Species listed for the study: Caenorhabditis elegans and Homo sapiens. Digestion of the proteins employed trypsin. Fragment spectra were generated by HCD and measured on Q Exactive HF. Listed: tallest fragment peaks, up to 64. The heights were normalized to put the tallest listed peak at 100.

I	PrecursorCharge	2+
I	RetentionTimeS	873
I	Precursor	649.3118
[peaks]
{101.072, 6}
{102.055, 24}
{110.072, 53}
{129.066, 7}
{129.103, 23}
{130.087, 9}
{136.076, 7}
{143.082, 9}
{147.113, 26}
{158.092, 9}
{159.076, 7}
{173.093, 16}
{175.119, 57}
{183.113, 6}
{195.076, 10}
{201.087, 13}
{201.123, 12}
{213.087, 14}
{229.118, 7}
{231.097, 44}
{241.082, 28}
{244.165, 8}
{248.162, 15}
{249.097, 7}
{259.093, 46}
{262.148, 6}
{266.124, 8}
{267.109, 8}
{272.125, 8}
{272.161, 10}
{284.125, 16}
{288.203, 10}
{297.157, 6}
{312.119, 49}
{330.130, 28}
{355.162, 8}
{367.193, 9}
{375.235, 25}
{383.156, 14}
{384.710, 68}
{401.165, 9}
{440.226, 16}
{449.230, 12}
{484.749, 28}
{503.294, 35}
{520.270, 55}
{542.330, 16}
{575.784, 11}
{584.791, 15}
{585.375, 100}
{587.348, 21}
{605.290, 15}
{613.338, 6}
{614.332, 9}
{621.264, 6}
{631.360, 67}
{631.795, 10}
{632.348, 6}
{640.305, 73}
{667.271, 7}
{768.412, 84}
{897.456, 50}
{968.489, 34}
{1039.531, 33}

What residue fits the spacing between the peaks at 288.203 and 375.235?
The two peaks differ by 87.032; this matches serine (S), residue mass 87.032.

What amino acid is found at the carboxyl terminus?
R (arginine).

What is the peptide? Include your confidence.
- EEAAEHQQSLR, very strong

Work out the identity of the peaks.
| m/z | ion |
|---|---|
| 175.119 | y1 |
| 288.203 | y2 |
| 375.235 | y3 |
| 503.294 | y4 |
| 768.412 | y6 |
| 384.710 | y6 2+ |
| 897.456 | y7 |
| 449.230 | y7 2+ |
| 968.489 | y8 |
| 484.749 | y8 2+ |
| 1039.531 | y9 |
| 520.270 | y9 2+ |
| 584.791 | y10 2+ |
| 259.093 | b2 |
| 330.130 | b3 |
| 401.165 | b4 |
| 667.271 | b6 |
| 158.092 | y1-NH3 |
| 613.338 | y5-H2O |
| 614.332 | y5-NH3 |
| 440.226 | y7-H2O 2+ |
| 575.784 | y10-H2O 2+ |
| 241.082 | b2-H2O |
| 312.119 | b3-H2O |
| 383.156 | b4-H2O |
| 102.055 | a1 |
| 231.097 | a2 |
| 640.305 | p-H2O 2+ |
| 143.082 | int(AA) |
| 173.093 | int(EA-CO) |
| 183.113 | int(SL-H2O) |
| 201.087 | int(EA) |
| 201.123 | int(SL) |
| 249.097 | int(EH-H2O) |
| 266.124 | int(HQ) |
| 267.109 | int(EH) |
| 272.125 | int(EAA) |
| 101.072 | Q immonium |
| 110.072 | H immonium |